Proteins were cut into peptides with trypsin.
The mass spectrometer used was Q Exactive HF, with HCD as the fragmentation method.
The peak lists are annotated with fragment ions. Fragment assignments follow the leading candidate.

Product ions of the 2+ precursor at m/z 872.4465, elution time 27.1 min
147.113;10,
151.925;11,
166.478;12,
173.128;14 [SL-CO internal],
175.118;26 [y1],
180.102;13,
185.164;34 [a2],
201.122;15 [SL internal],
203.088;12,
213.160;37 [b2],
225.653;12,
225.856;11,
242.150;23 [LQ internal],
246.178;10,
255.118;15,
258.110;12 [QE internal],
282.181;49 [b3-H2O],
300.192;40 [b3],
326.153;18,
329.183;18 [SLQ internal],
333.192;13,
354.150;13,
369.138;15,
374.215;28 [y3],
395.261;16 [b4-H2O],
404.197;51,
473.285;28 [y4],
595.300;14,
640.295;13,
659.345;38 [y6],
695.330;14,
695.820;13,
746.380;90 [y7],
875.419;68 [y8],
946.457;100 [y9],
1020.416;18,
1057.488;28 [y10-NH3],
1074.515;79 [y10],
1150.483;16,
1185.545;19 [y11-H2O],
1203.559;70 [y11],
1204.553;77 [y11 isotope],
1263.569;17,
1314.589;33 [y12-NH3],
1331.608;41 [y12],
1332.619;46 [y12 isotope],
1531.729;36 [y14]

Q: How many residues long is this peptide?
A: It contains 16 residues.

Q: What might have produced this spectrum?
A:
1. LVSLQEQAESGEVAQR (confidence 99%)

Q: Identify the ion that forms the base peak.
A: At m/z 946.457 the ion is y9, which denotes the last 9 residues (AESGEVAQR), charge 1+.

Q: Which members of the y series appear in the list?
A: y1, y3, y4, y6, y7, y8, y9, y10, y11, y12 and y14.